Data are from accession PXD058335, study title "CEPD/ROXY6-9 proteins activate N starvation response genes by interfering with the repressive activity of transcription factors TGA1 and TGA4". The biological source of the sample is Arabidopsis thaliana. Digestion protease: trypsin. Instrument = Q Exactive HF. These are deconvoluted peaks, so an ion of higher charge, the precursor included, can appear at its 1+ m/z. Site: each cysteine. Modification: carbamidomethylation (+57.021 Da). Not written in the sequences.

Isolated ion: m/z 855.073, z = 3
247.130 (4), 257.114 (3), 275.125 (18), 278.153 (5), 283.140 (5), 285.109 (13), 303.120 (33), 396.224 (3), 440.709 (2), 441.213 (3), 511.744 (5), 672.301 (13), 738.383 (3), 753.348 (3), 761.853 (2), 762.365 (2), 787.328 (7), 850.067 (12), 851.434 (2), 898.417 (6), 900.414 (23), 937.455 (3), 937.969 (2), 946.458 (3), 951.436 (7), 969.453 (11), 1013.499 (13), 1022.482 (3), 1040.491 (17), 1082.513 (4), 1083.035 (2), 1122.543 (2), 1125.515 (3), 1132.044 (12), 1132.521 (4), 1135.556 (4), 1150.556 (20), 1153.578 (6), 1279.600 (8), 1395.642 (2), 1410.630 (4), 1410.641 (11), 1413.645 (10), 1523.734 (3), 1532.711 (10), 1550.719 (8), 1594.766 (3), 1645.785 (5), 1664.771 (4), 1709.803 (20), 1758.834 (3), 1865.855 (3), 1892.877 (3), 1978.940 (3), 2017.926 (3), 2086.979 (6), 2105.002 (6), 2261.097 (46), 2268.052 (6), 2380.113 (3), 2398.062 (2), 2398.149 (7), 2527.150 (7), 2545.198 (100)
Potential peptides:
* [Formyl]-HHPGQIEAAAIMEHILDGSSYMK [very likely]
Elemental formula: C111H171N31O35S2 | Cleavages seen: 14 of 22 | Precursor neutral mass: 2562.197 Da | Order not fixed by the main ion series: P3-A8, G18-S20, M22-K23
Explained peaks:
247.130 4 n/a
257.114 3 n/a
275.125 18 a2
278.153 5 y2
283.140 5 internal PGQ
285.109 13 b2-H2O
303.120 33 b2
396.224 3 internal PGQI
440.709 2 b8-H2O(2+)
441.213 3 y3
511.744 5 b10-H2O(2+)
672.301 13 y6
738.383 3 n/a
753.348 3 n/a
761.853 2 n/a
762.365 2 y13(2+)
787.328 7 y7
850.067 12 n/a
851.434 2 n/a
898.417 6 b8
900.414 23 y8
937.455 3 b17-H2O(2+)
937.969 2 n/a
946.458 3 b17(2+)
951.436 7 b9-H2O
969.453 11 b9
1013.499 13 y9
1022.482 3 b10-H2O
1040.491 17 b10
1082.513 4 n/a
1083.035 2 n/a
1122.543 2 y21-NH3(2+)
1125.515 3 n/a
1132.044 12 n/a
1132.521 4 n/a
1135.556 4 b11-H2O
1150.556 20 y10
1153.578 6 b11
1279.600 8 y11
1395.642 2 b13-H2O
1410.630 4 n/a
1410.641 11 y12
1413.645 10 n/a
1523.734 3 y13
1532.711 10 b14-H2O
1550.719 8 b14
1594.766 3 y14
1645.785 5 b15-H2O
1664.771 4 n/a
1709.803 20 n/a
1758.834 3 n/a
1865.855 3 n/a
1892.877 3 n/a
1978.940 3 n/a
2017.926 3 n/a
2086.979 6 n/a
2105.002 6 b20-H2O
2261.097 46 y21
2268.052 6 b21-H2O
2380.113 3 n/a
2398.062 2 n/a
2398.149 7 y22
2527.150 7 n/a
2545.198 100 n/a